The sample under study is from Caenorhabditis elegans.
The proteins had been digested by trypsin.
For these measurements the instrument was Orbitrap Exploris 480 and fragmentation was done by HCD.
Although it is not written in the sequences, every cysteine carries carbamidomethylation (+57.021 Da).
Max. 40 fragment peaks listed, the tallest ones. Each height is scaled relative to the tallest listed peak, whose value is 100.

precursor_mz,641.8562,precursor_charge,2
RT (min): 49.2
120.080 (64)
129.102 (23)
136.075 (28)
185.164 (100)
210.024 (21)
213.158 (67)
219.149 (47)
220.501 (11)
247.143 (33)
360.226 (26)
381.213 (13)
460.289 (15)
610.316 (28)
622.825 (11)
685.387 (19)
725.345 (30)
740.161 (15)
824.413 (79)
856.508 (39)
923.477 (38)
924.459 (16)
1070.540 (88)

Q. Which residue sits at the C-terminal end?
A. The residue is lysine (K).

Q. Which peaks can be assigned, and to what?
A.
- y3, 381.213
- y6, 610.316
- y7, 725.345
- y8, 824.413
- y9, 923.477
- y10, 1070.540
- b2, 213.158
- b3, 360.226
- y1-18, 129.102
- a2, 185.164
- internal VF-28, 219.149
- internal VF, 247.143
- immonium F, 120.080

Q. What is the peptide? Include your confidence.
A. IVFVVDSAAFSK (0.99)